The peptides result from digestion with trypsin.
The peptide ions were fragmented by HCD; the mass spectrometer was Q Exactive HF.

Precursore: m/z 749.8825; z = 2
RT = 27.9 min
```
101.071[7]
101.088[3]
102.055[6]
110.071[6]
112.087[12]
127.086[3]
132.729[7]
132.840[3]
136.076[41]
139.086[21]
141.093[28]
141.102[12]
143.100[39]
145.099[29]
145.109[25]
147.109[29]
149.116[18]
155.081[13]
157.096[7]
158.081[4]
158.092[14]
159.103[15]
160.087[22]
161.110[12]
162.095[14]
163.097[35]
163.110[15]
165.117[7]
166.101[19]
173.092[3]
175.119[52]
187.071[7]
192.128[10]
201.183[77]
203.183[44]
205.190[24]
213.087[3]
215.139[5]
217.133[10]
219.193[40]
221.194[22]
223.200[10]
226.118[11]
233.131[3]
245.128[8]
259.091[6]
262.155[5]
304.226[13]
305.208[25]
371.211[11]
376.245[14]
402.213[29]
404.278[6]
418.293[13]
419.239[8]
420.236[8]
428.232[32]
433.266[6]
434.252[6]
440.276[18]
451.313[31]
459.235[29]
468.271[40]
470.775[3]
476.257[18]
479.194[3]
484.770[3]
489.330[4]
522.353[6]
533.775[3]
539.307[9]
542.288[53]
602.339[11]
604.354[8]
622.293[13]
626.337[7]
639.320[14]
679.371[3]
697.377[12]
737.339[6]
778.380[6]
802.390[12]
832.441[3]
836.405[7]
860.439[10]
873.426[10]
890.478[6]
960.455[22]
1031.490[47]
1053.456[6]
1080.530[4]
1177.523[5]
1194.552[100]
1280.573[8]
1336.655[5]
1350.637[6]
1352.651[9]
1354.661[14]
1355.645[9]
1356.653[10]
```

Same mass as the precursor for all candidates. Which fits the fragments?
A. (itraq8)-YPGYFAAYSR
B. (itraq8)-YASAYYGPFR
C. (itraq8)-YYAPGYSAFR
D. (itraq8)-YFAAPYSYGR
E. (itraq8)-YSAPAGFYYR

The answer is (itraq8)-YASAYYGPFR, option B. Match counts for b and y ions: 4 for A, 14 for B, 3 for C, 3 for D and 5 for E.

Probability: 0.99
Matched peaks:
175.12,y1 +R
419.24,y3 +PF
476.26,y4 +G
639.32,y5 +Y
802.39,y6 +Y
873.43,y7 +A
960.46,y8 +S
1031.49,y9 +A
468.27,b1 +(itraq8)-Y
539.31,b2 +A
626.34,b3 +S
697.38,b4 +A
860.44,b5 +Y
1080.53,b7 +YG
158.09,y1-NH3
402.21,y3-NH3
459.24,y4-NH3
622.29,y5-NH3
679.37,b4-H2O
440.28,a1
832.44,a5
112.09,R-NH3 immonium
136.08,Y immonium